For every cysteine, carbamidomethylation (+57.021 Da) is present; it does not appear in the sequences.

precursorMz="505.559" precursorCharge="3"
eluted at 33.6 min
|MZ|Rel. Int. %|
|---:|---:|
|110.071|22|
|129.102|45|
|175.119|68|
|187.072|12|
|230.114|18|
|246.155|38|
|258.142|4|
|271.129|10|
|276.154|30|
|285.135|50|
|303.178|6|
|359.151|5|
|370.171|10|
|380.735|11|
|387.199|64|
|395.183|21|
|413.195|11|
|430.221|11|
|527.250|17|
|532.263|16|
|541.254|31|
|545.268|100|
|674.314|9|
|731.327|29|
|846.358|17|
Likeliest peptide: HFQQQDGEGTPDR
P(correct): 99%
Chemical formula: C62H91N21O24 | Monoisotopic mass: 1513.6546 Da | Bonds covered: 9 of 12 | Precursor neutral mass: 1513.655 Da
Marked peaks: Imm-H at 110.071 | y1 at 175.119 | internal GE at 187.072 | b4^2+ at 271.129 | b2 at 285.135 | y3-17 at 370.171 | y3 at 387.199 | b3-18 at 395.183 | b3 at 413.195 | b4 at 541.254 | y5 at 545.268 | y6 at 674.314 | y7 at 731.327 | y8 at 846.358

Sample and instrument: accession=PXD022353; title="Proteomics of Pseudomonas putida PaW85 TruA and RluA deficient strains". The analysed material came from Pseudomonas putida KT2440. Protein digestion was performed with trypsin. Mass spectrometer: LTQ Orbitrap XL.